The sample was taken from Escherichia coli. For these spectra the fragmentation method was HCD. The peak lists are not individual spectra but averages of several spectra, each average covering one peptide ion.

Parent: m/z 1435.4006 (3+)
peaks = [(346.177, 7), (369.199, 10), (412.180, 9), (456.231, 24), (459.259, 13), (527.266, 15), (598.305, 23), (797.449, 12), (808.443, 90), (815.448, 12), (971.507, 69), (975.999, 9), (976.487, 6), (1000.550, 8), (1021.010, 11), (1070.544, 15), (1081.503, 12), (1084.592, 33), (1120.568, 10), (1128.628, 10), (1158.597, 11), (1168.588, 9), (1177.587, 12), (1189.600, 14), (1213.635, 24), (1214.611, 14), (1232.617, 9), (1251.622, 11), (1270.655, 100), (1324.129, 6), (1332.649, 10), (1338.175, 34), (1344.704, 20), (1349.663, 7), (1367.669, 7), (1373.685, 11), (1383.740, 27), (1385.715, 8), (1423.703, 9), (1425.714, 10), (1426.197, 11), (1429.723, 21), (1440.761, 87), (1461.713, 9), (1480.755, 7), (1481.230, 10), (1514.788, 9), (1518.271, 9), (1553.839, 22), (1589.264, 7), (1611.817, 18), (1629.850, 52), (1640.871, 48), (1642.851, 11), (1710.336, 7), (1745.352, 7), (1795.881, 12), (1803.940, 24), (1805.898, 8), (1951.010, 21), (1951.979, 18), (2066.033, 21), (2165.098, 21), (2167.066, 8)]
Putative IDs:
* EKPTFLVANKTDGLDPDQAVVDFYSLGLGEIYPIAASHGR (confidence 99%)
Calculated monoisotopic mass: 4303.1801 Da
Residues whose order the peaks leave open: E1-V7, A8-N9, T11-D12, G13-L14, P16-A19, P33-I34, A36-S37, H38-R40
Matched peaks:
internal PTF	346.177
y(3)	369.199
internal PDQA	412.180
internal PTFL	459.259
y(5)	527.266
y(6)	598.305
b(7)-H2O	797.449
y(8)	808.443
b(7)	815.448
y(9)	971.507
y(18)++	975.999
b(18)-H2O++	976.487
b(9)	1000.550
b(19)++	1021.010
b(20)++	1070.544
y(10)	1084.592
b(10)	1128.628
b(22)-H2O++	1168.588
b(22)++	1177.587
y(11)	1213.635
y(12)	1270.655
b(24)-NH3++	1324.129
b(24)++	1332.649
y(25)++	1338.175
b(12)	1344.704
b(25)-NH3++	1367.669
y(13)	1383.740
y(14)-NH3	1423.703
prec-NH3+++	1429.723
y(14)	1440.761
y(28)++	1480.755
b(14)	1514.788
y(15)	1553.839
b(15)-H2O	1611.817
b(15)	1629.850
y(16)	1640.871
y(33)++	1745.352
y(17)	1803.940
y(18)	1951.010
b(18)-H2O	1951.979
y(19)	2066.033
y(20)	2165.098